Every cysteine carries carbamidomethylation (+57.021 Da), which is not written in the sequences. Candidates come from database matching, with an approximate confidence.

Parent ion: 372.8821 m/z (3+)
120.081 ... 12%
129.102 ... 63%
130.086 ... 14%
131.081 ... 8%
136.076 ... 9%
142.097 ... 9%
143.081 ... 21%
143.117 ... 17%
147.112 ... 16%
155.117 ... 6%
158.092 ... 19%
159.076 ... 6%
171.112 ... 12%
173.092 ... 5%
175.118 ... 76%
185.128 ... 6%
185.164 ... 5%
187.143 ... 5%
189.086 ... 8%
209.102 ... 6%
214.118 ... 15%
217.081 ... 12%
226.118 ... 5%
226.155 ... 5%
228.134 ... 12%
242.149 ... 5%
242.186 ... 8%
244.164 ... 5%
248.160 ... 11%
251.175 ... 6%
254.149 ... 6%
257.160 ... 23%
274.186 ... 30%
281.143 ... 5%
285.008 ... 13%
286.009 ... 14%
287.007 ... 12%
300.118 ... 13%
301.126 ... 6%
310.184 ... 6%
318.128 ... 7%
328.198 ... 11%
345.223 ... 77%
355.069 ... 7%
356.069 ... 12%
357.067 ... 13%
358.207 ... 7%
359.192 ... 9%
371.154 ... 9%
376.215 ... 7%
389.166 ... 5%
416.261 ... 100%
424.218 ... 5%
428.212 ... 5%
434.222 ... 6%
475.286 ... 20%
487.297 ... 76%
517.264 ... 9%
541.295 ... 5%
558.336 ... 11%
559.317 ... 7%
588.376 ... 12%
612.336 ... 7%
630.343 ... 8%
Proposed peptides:
  LKSETAAAAVR, 98%
Modified residues: none
Molecular formula: C47H85N15O16
Precursor mass error: -4.8 ppm
Cleavages seen: 7 of 10
Precursor neutral mass: 1115.624 Da
Order taken from the database: L1-K2, S3-T5
Peaks accounted for:
120.081 ... 12% (?)
129.102 ... 63% (?)
130.086 ... 14% (?)
131.081 ... 8% (?)
136.076 ... 9% (?)
142.097 ... 9% (?)
143.081 ... 21% (int(AA))
143.117 ... 17% (int(AV-CO))
147.112 ... 16% (?)
155.117 ... 6% (?)
158.092 ... 19% (y1-NH3)
159.076 ... 6% (?)
171.112 ... 12% (int(AV))
173.092 ... 5% (int(TA))
175.118 ... 76% (y1)
185.128 ... 6% (?)
185.164 ... 5% (?)
187.143 ... 5% (?)
189.086 ... 8% (int(SE-CO))
209.102 ... 6% (?)
214.118 ... 15% (int(AAA))
217.081 ... 12% (int(SE))
226.118 ... 5% (?)
226.155 ... 5% (?)
228.134 ... 12% (?)
242.149 ... 5% (int(AAV))
242.186 ... 8% (b2)
244.164 ... 5% (?)
248.160 ... 11% (?)
251.175 ... 6% (?)
254.149 ... 6% (?)
257.160 ... 23% (y2-NH3)
274.186 ... 30% (y2)
281.143 ... 5% (?)
285.008 ... 13% (?)
286.009 ... 14% (?)
287.007 ... 12% (?)
300.118 ... 13% (int(SET-H2O))
301.126 ... 6% (?)
310.184 ... 6% (?)
318.128 ... 7% (int(SET))
328.198 ... 11% (y3-NH3)
345.223 ... 77% (y3)
355.069 ... 7% (?)
356.069 ... 12% (?)
357.067 ... 13% (?)
358.207 ... 7% (?)
359.192 ... 9% (?)
371.154 ... 9% (?)
376.215 ... 7% (?)
389.166 ... 5% (int(SETA))
416.261 ... 100% (y4)
424.218 ... 5% (?)
428.212 ... 5% (?)
434.222 ... 6% (?)
475.286 ... 20% (?)
487.297 ... 76% (y5)
517.264 ... 9% (?)
541.295 ... 5% (b5-H2O)
558.336 ... 11% (y6)
559.317 ... 7% (?)
588.376 ... 12% (?)
612.336 ... 7% (b6-H2O)
630.343 ... 8% (b6)

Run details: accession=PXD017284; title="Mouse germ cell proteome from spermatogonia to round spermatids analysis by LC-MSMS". Taxon: Mus musculus. Recorded for this sample: material: male germ cells; fraction: fraction 2. Proteins were proteolysed with trypsin. The peptide ions were fragmented by HCD; the mass spectrometer was Q Exactive HF.